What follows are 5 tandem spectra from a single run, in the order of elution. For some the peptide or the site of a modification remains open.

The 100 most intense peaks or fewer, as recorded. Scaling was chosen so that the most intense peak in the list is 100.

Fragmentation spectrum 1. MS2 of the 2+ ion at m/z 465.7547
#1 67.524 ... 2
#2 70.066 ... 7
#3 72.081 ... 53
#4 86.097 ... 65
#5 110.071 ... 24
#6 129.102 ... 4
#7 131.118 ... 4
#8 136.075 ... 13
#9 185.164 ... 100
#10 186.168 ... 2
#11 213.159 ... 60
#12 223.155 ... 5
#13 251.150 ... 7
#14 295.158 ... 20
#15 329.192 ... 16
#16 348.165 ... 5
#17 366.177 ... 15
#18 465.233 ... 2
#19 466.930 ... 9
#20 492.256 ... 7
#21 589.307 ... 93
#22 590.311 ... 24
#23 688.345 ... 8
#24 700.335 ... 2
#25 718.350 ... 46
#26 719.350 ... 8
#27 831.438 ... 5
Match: VLEPYGPR
Posterior probability: 99%
Monoisotopic mass: 929.4971 Da
Bonds covered: 5 of 7
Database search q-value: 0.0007
Ions assigned:
- imm. P, 70.066
- imm. V, 72.081
- imm. L/I, 86.097
- imm. Y, 136.075
- a2, 185.164
- a2+i, 186.168
- b2, 213.159
- y5^2, 295.158
- y3, 329.192
- y4, 492.256
- y5, 589.307
- y5+i, 590.311
- y6-H2O, 700.335
- y6, 718.350
- y6+i, 719.350
- y7, 831.438

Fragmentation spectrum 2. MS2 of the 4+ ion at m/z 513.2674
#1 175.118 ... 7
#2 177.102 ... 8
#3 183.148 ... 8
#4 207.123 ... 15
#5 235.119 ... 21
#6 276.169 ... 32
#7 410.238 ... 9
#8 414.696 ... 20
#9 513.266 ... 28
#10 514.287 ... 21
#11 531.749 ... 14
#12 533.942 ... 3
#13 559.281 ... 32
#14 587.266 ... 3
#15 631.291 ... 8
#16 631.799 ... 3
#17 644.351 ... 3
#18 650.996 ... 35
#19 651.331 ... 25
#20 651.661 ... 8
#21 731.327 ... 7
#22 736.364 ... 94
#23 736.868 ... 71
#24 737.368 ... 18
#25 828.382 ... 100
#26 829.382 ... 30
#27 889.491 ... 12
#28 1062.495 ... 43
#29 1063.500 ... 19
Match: VGFFKPIAQPHPGDTGPER
Posterior probability: 99%
Monoisotopic mass: 2049.0432 Da
Bonds covered: 9 of 18
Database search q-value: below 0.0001
Ions assigned:
- y1, 175.118
- PH-CO internal, 207.123
- PH internal, 235.119
- a3, 276.169
- PIAQ internal, 410.238
- y8^2, 414.696
- prec^4, 513.266
- y10^2, 531.749
- y15^3, 533.942
- y5, 559.281
- y11-NH3^2, 587.266
- y12^2, 631.291
- y12^2+i, 631.799
- PIAQPH internal, 644.351
- y18^3, 650.996
- y18^3+i, 651.331
- y18^3+2i, 651.661
- y7, 731.327
- y14^2, 736.364
- y14^2+i, 736.868
- y14^2+2i, 737.368
- y8, 828.382
- y8+i, 829.382
- y10, 1062.495
- y10+i, 1063.500

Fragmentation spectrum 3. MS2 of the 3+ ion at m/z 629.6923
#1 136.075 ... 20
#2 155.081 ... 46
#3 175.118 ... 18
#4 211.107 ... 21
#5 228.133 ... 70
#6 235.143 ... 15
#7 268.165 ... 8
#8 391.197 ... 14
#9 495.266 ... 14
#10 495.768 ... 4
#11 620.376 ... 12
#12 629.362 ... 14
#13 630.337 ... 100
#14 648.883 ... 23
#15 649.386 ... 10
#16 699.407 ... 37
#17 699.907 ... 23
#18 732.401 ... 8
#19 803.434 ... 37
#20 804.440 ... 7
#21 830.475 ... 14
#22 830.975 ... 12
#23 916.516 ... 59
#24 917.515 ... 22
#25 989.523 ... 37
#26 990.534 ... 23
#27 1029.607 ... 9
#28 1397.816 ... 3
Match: VQYVTGPLIIAVNKTDR
Posterior probability: 99%
Monoisotopic mass: 1886.0625 Da
Bonds covered: 10 of 16
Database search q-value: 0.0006
Ions assigned:
- imm. Y, 136.075
- GP internal, 155.081
- y1, 175.118
- b2-NH3, 211.107
- b2, 228.133
- GPL internal, 268.165
- b3, 391.197
- y11^2, 620.376
- y12^2, 648.883
- y12^2+i, 649.386
- y13^2, 699.407
- y13^2+i, 699.907
- y6, 732.401
- y7, 803.434
- y7+i, 804.440
- y15^2, 830.475
- y15^2+i, 830.975
- y8, 916.516
- y8+i, 917.515
- y9, 1029.607
- y13, 1397.816

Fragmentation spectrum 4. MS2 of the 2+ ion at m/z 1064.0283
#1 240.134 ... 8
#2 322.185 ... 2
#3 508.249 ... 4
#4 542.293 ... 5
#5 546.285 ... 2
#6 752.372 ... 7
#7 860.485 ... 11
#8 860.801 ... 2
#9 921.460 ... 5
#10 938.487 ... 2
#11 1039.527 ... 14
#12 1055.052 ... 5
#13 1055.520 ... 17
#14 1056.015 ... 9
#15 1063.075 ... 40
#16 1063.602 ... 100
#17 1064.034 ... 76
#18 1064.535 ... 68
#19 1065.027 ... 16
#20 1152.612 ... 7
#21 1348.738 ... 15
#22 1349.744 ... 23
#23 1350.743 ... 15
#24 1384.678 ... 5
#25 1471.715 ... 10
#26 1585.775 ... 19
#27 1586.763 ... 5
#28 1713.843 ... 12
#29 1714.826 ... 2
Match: GVEKQNSTMITSVMLGEFR
Posterior probability: 75%
Next best: GVEKQNSTMLTSVMLGEFR, probability 25%
The I/L forms fit the peaks equally well.
Ions assigned for the first candidate:
- y2, 322.185
- y4, 508.249
- b5, 542.293
- y6, 752.372
- y16^2, 921.460
- y8, 938.487
- y9, 1039.527
- prec-NH3^2, 1055.520
- prec-NH3^2+i, 1056.015
- prec^2, 1064.034
- prec^2+i, 1064.535
- prec^2+2i, 1065.027
- y10, 1152.612
- y12, 1384.678
- y13, 1471.715
- y14, 1585.775
- y15, 1713.843

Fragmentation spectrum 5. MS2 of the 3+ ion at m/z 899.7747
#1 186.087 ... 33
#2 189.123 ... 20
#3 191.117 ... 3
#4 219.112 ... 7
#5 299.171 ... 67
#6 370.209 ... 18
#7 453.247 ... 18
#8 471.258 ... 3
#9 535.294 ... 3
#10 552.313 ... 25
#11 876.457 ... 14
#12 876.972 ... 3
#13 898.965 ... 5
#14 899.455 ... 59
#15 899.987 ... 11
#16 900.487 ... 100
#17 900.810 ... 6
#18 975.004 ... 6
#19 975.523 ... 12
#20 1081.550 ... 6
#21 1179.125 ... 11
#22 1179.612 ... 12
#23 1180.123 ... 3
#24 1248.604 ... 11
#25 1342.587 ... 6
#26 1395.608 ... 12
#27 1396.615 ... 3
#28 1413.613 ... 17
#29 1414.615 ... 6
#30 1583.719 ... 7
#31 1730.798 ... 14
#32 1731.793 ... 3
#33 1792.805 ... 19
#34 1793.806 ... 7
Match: NAIATVGGPSVFGIADNFERSEEFAV
Posterior probability: 90%
Monoisotopic mass: 2696.3082 Da
Bonds covered: 9 of 25
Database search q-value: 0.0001
Ions assigned:
- b2, 186.087
- y2, 189.123
- FA-CO internal, 191.117
- FA internal, 219.112
- b3, 299.171
- b4, 370.209
- b5-H2O, 453.247
- b5, 471.258
- b6-H2O, 552.313
- y11, 1342.587
- y12-H2O, 1395.608
- y12-H2O+i, 1396.615
- y12, 1413.613
- y12+i, 1414.615
- y14, 1583.719
- y15, 1730.798
- y15+i, 1731.793

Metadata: In terms of species, the sample is from Pseudomonas putida KT2440. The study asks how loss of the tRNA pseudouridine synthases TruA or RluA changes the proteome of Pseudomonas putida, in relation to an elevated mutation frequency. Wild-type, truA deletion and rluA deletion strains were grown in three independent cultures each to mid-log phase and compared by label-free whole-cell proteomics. Experimental condition: strain: PaW85 (KT2440 isogenic); material: whole cells; genotype: rluA deletion; medium: M9 glucose + casamino acids; time: mid-log phase. The protease here was trypsin. Instrument = LTQ Orbitrap XL.